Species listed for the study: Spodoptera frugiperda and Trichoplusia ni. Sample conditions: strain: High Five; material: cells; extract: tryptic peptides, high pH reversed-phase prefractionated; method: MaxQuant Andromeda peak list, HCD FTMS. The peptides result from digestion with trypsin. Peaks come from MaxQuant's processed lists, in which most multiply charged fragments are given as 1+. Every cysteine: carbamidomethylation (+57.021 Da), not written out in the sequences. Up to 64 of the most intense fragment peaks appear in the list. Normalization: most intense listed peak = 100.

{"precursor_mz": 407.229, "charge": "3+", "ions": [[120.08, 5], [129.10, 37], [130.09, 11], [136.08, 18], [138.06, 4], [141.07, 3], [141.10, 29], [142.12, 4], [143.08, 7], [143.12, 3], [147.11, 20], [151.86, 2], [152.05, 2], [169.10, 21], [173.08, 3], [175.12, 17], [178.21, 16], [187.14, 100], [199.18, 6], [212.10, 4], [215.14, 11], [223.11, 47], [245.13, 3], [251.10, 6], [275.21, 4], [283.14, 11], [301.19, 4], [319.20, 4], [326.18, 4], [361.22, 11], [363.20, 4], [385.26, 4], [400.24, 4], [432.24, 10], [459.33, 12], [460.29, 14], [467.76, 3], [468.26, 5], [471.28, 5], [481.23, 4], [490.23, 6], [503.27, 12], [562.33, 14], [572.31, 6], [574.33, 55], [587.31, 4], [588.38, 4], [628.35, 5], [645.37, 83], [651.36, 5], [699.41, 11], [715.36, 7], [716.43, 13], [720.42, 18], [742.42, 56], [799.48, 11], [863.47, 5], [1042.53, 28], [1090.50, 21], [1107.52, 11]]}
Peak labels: 147.11 (y1 +K); 275.21 (y2 +K); 459.33 (y4 +AL); 588.38 (y5 +E); 716.43 (y6 +Q); 863.47 (y7 +M(ox)); 432.24 (y7++); 467.76 (y8++ +A); 503.27 (y9++ +A); 215.14 (b2 +TI); 129.10 (y1-H2O); 130.09 (y1-NH3); 699.41 (y6-NH3); 400.24 (y7-CH4SO++); 471.28 (y9-CH4SO++); 187.14 (a2)
Putative peptide: TIAAM(ox)QEALKK
Conf.: secure, 99%
Other contenders: none in contention
Chemical formula: C52H94N14O17S; Matched intensity: 31%; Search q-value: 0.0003; Observed mass: 1218.665 Da; Order not shown by the fragments: T1-I2, A8-L9